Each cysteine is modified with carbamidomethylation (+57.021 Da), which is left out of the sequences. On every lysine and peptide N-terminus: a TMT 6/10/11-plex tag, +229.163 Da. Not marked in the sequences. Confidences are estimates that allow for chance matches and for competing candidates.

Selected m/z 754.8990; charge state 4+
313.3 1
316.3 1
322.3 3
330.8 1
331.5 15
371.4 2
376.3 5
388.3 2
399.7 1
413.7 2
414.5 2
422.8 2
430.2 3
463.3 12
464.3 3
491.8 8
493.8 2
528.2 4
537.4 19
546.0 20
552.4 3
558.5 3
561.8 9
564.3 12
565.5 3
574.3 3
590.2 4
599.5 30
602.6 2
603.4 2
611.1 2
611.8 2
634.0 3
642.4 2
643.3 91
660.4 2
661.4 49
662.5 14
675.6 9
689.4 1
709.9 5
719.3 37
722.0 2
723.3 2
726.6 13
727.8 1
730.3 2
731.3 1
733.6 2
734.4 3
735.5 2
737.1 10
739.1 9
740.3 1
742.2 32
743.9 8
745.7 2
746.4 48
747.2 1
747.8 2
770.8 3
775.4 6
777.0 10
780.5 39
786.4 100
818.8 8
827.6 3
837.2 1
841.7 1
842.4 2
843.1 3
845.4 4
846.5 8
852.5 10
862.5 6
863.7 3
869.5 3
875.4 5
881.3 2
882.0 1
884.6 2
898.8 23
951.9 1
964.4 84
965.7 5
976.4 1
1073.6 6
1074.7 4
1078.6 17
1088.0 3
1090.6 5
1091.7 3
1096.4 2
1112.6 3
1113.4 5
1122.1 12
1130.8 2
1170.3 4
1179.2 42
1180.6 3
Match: EVCAHCEKPLIMPMSNPTSK, 99%
Error: +1.5 ppm | Bonds covered: 12 of 19 | Protein match: Malic enzyme (PAPYR_8487, A0ABQ8UD51) | Location: 327-346 | Organism: Paratrimastix pyriformis | Neutral mass: 3015.567 Da | Order not fixed by the main ion series: E1-A4, H5-K8, P9-L10
Fragment ions: 331.5 (y4(2+)) | 376.3 (y1) | 430.2 (a2) | 463.3 (y2) | 464.3 (y2+i) | 546.0 (y8(2+)) | 561.8 (b10(3+)) | 564.3 (y3) | 565.5 (y3+i) | 590.2 (a3) | 599.5 (b11(3+)) | 643.3 (b12(3+)) | 661.4 (y4) | 662.5 (y4+i) | 675.6 (b13(3+)) | 719.3 (b14(3+)) | 737.1 (b8(2+)) | 775.4 (y5) | 777.0 (y16(3+)) | 786.4 (b16(3+)) | 818.8 (b17(3+)) | 852.5 (b18(3+)) | 862.5 (y6) | 863.7 (y6+i) | 898.8 (b11(2+)) | 964.4 (b12(2+)) | 1090.6 (y8) | 1091.7 (y8+i)

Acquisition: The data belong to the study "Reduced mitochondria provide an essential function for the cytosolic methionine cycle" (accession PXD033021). Origin (species): Paratrimastix pyriformis. Enzyme: trypsin. Which instrument and fragmentation? Orbitrap Fusion and CID. Low-resolution MS/MS; allow 0.5 m/z on fragment masses.